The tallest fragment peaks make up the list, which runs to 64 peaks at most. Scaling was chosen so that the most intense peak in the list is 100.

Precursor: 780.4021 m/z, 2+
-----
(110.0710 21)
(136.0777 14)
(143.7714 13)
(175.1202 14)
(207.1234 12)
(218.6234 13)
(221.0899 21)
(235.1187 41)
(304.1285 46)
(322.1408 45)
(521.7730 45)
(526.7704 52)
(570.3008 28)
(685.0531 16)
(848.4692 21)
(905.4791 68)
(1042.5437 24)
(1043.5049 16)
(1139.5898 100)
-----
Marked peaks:
H immonium	110.0710
Y immonium	136.0777
y1	175.1202
int. PH-CO	207.1234
b2	221.0899
int. PH	235.1187
b3-H2O	304.1285
b3	322.1408
y10++	521.7730
y11++	570.3008
y8	848.4692
y9	905.4791
y10	1042.5437
y11	1139.5898
Candidates, best first:
1. YGTVPHGGFGIGIER: secure
Mods: none | Monoisotopic mass: 1558.7892 Da | Mass error: +0.3 ppm | Cleavages seen: 7 of 14 | Protein's organism: Streptococcus pneumoniae | Measured neutral mass: 1558.790 Da | Residues whose order the peaks leave open: Y1-G2, G8-E14

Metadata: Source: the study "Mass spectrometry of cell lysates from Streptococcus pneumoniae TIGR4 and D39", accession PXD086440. Species in the dataset: Streptococcus pneumoniae TIGR4 and Streptococcus pneumoniae D39. Experimental condition: strain: D39; genotype: wild type; material: cell lysate; extract: size-exclusion fractions 4-5, >10 kDa, SDS-PAGE band. The digesting enzyme was trypsin. MS instrument: Q Exactive HF.